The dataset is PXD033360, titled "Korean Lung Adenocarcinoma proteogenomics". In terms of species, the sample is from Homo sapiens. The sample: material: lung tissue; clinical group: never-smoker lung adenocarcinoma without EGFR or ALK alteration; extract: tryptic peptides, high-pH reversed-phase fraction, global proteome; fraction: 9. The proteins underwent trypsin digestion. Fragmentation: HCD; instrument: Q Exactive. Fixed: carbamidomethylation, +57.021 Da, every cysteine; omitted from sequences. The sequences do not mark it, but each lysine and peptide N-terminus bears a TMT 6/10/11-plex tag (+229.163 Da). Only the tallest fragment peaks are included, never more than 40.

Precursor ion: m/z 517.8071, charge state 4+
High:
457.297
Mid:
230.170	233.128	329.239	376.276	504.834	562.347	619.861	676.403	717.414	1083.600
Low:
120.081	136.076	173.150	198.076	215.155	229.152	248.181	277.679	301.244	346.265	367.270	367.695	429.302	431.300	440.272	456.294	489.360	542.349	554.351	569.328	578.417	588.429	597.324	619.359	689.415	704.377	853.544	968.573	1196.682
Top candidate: VQPYLDDFQKK (prob. 99%)
PTMs: only the fixed ones
Mass error: +1.0 ppm
Backbone bonds with an ion: 10 of 10
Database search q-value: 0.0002
Precursor neutral mass: 2067.199 Da
Interpreted peaks:
- immonium F, 120.081
- immonium Y, 136.076
- tag ion, 230.170
- a1, 301.244
- b1, 329.239
- y2 2+, 367.270
- y1, 376.276
- a2, 429.302
- y3 2+, 431.300
- b2-NH3, 440.272
- b2, 457.297
- y4 2+, 504.834
- b3, 554.351
- y5 2+, 562.347
- y6 2+, 619.861
- y7 2+, 676.403
- a4, 689.415
- b4, 717.414